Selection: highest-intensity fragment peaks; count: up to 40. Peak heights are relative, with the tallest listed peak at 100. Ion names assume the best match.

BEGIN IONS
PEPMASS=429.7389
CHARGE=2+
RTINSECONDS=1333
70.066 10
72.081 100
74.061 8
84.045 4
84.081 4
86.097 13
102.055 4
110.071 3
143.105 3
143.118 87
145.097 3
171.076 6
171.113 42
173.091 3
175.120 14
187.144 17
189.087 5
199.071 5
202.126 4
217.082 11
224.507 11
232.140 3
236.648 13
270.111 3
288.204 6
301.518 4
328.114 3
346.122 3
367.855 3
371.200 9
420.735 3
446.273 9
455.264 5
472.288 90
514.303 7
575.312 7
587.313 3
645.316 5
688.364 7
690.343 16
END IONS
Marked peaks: {"y1": 175.120, "y2": 288.204, "y4": 472.288, "y4²⁺": 236.648, "y5": 587.313, "y6": 688.364, "b2": 171.113, "y4-NH3": 455.264, "y7-H2O²⁺": 371.200, "a2": 143.118, "parent-H2O²⁺": 420.735, "int(AT-CO)": 145.097, "int(AT)": 173.091, "int(TD-CO)": 189.087, "int(TD-H2O)": 199.071, "int(TD)": 217.082, "Imm-P": 70.066, "Imm-V": 72.081, "Imm-T": 74.061, "Imm-L/I": 86.097}
Top hit: VATDPSLR
Confidence: 98%
Theoretical neutral mass: 857.4607 Da
Bonds covered: 5 of 7
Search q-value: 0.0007
Precursor neutral mass: 857.463 Da
Order not shown by the fragments: V1-A2, P5-S6

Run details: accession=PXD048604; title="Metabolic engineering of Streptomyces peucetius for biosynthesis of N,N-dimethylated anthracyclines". Taxonomy: Streptomyces peucetius subsp. caesius. The protein sample was treated with trypsin for digestion. The spectra come from Q Exactive HF, and fragmentation was by HCD.